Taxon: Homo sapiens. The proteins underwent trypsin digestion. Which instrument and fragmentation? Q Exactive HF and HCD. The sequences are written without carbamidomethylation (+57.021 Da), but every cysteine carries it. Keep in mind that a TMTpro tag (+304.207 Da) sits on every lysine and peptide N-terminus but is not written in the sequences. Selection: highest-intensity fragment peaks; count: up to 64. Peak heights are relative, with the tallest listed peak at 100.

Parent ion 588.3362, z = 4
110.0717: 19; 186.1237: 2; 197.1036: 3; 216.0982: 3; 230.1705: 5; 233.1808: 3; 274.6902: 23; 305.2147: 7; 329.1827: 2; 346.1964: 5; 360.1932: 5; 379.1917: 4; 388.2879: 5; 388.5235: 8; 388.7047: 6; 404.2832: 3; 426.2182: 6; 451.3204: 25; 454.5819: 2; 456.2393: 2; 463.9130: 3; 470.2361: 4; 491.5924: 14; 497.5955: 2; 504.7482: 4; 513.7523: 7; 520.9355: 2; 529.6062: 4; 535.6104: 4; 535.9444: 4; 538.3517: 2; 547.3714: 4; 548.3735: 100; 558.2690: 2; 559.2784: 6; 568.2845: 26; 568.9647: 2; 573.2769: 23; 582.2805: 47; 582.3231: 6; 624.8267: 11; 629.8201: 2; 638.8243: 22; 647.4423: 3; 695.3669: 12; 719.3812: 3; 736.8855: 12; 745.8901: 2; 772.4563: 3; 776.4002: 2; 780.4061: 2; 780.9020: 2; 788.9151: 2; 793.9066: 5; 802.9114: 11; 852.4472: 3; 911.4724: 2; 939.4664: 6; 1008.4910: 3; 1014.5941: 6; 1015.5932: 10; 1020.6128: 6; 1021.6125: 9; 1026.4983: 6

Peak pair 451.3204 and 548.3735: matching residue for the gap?
The residue matching the gap of 97.0531 is proline (P), residue mass 97.0528.

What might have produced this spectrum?
* YGGHGYSHILTNVVPK (confidence 0.99)

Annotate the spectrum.
ion	m/z
y2	548.3735
b8^2	582.2805
y1	451.3204
y2^2	274.6902
b8-18^2	573.2769
b9^2	638.8243
imm H	110.0717
b10^2	695.3669
b11-18^2	736.8855
b12^2	802.9114
b8^3	388.5235
intact tag	305.2147
b7^2	513.7523
b5^2	388.7047
b6	939.4664
b7	1026.4983
b3	582.3231
b9^3	426.2182
b12-18^2	793.9066
b4^2	360.1932
b12^3 isotope	535.9444
b7-18^2	504.7482
b12^3	535.6104
b6^2	470.2361
b10^3	463.9130
b4	719.3812
int. TN	216.0982
b7-18	1008.4910
y3	647.4423
b13^2	852.4472
b5	776.4002
b11^2	745.8901
int. LTN	329.1827
b11^3	497.5955
a6	911.4724
b9-18^2	629.8201

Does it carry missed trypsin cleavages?
No, none.

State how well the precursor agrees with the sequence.
Calc. m/z 588.3345, error +2.8 ppm.